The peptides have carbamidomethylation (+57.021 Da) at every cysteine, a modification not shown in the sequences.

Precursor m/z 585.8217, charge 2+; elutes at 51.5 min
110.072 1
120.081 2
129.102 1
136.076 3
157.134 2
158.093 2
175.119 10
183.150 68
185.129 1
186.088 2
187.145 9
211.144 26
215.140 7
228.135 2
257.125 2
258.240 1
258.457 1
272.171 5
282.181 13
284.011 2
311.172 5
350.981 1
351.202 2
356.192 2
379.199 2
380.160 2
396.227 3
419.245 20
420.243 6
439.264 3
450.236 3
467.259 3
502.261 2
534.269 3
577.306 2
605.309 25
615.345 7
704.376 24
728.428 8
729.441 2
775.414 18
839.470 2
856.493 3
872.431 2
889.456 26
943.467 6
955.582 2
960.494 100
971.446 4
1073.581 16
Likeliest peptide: PIANAVADMLR 0.99
PTMs: none
Molecular formula: C50H87N15O15S
Theoretical neutral mass: 1169.6227 Da
Mass error: +5.3 ppm
Share of listed intensity explained: 83%
Cleavages seen: 9 of 10
From protein: Tropomodulin-4 (TMOD4, Q9NZQ9)
Protein positions: 239-249
Observed mass: 1169.629 Da
Interpreted peaks: 157.134 internal IA-CO | 158.093 y1-NH3 | 175.119 y1 | 183.150 a2 | 185.129 internal IA | 186.088 internal AN | 211.144 b2 | 257.125 internal ANA | 282.181 b3 | 356.192 internal ANAV | 379.199 b4-NH3 | 396.227 b4 | 419.245 y3 | 439.264 a5 | 450.236 b5-NH3 | 467.259 b5 | 534.269 y4 | 577.306 precursor-NH3(2+) | 605.309 y5 | 704.376 y6 | 775.414 y7 | 872.431 y8-NH3 | 889.456 y8 | 943.467 y9-NH3 | 960.494 y9 | 1073.581 y10

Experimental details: The sample material stems from Homo sapiens. Note that fragmentation was by HCD.